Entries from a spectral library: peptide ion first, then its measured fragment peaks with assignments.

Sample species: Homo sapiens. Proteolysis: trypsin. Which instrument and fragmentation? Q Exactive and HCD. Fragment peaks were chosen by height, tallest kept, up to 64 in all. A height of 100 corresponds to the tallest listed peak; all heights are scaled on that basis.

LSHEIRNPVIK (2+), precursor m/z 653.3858
110.072	24	immonium H
129.102	43	y1-H2O
130.086	27	y1-NH3
139.021	9	?
147.113	55	y1
159.092	14	?
173.128	11	a2
175.119	7	?
201.123	7	b2
242.186	8	y2-H2O
260.197	53	y2
267.108	6	int. HE
320.172	11	b3-H2O
338.182	18	b3
374.198	8	?
385.088	53	?
409.735	19	?
417.716	8	?
423.733	22	?
425.730	48	b7^2+
453.250	10	?
456.317	10	y4
460.258	10	?
467.218	13	?
467.252	7	?
474.256	83	b8^2+
480.273	13	?
500.787	6	?
501.281	6	?
509.793	86	?
514.783	8	b9-H2O^2+
523.790	100	b9^2+
544.228	7	?
544.814	8	y9-NH3^2+
550.313	6	?
552.738	10	?
553.327	61	y9^2+
580.332	23	b10^2+
596.843	35	y10^2+
603.263	10	?
608.283	10	?
609.285	11	?
637.295	6	?
644.379	16	precursor-H2O^2+
644.873	15	precursor-NH3^2+
726.460	12	y6
736.408	9	b6
753.345	9	?
802.362	8	?
803.363	12	?
822.469	6	?
839.544	28	y7
846.459	8	?
850.453	43	b7
918.388	13	?
959.540	6	?
968.587	34	y8
1018.577	32	a9
1046.572	83	b9
1104.466	10	?
1105.656	9	?
1131.659	21	a10
1159.657	38	b10
1177.671	6	?
ID confidence: 0.99